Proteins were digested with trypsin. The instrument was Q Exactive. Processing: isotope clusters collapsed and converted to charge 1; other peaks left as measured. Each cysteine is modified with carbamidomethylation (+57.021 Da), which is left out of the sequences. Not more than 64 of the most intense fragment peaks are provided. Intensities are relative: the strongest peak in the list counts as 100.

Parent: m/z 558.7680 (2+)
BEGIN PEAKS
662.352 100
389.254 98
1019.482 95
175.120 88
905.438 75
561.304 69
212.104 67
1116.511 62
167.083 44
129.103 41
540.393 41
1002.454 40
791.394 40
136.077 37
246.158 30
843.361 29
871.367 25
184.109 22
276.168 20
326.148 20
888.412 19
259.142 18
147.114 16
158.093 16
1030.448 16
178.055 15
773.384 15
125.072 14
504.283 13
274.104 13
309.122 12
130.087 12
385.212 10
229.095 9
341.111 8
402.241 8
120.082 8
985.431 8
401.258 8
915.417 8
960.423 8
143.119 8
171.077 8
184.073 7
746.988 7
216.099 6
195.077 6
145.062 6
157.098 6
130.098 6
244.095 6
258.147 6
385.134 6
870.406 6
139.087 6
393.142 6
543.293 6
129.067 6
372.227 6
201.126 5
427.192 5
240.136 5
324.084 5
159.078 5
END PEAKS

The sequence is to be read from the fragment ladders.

The neutral mass is 1115.521 Da for the 2+ precursor at m/z 558.7680.

y ladder (C-terminus first), start = water + proton (19.018):
y1 175.120: +156.102 = R
y2 276.168: +101.048 = T
y3 389.254: +113.086 = L/I
y4 504.283: +115.029 = D
y5 561.304: +57.021 = G
y6 662.352: +101.048 = T
y7 791.394: +129.042 = E
y8 905.438: +114.044 = N
y9 1019.482: +114.044 = N
Intact peptide (MH+) less the final y ion: 97.05 = P

Here is the b series, read from the N-terminus and starting from a proton (1.007):
b2 212.104: +211.097 = a gap that fits N + P (order open)
b3 326.148: +114.044 = N

The matching peptide is PNNETGDITR; 1115.521 Da is its calculated mass. The steps do not tell L from I, so the letters chosen there are not shown by the ladders.

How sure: confident, 99%
Peaks accounted for:
* 175.120 = y1
* 276.168 = y2
* 389.254 = y3
* 504.283 = y4
* 561.304 = y5
* 662.352 = y6
* 791.394 = y7
* 905.438 = y8
* 1019.482 = y9
* 212.104 = b2
* 326.148 = b3
* 158.093 = y1-NH3
* 259.142 = y2-NH3
* 372.227 = y3-NH3
* 543.293 = y5-H2O
* 773.384 = y7-H2O
* 888.412 = y8-NH3
* 1002.454 = y9-NH3
* 195.077 = b2-NH3
* 309.122 = b3-NH3
* 184.109 = a2
* 159.078 = int. TG
* 216.099 = int. NE-CO
* 229.095 = int. NN
* 244.095 = int. NE
* 274.104 = int. TGD